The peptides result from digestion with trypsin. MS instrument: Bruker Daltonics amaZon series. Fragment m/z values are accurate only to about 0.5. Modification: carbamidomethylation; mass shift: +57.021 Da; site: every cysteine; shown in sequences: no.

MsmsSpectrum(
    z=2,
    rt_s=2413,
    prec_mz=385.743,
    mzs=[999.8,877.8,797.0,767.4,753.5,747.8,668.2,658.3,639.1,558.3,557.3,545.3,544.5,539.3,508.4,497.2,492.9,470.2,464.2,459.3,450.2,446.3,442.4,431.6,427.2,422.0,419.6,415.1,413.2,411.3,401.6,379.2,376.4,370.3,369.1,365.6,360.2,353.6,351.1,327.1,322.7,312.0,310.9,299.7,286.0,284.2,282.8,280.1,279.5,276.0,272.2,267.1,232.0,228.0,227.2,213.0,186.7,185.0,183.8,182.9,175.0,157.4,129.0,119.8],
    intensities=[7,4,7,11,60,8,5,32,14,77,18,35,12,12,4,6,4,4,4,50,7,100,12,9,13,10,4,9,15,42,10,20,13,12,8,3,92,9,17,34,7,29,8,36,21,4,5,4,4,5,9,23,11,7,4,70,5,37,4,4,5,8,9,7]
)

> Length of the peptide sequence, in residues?
8 residues in total.

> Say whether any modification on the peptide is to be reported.
Nope.

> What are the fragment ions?
175.0 (y1), 213.0 (b2), 232.0 (y2), 284.2 (a3), 360.2 (y4), 411.3 (b4), 450.2 (b5-18), 459.3 (y5), 539.3 (b6), 558.3 (y6)

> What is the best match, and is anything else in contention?
VLVVGAGR
Conf.: strong
Runners-up: none close

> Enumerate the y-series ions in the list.
y1, y2, y4, y5 and y6.

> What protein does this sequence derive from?
NADH:flavin oxidoreductase family protein (dnm_035140, A0A975GN75), residues 501 to 508.

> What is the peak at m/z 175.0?
m/z: 175.0 | Ion: y1 | Description: the last residue (R), charge 1+

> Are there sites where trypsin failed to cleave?
No, none.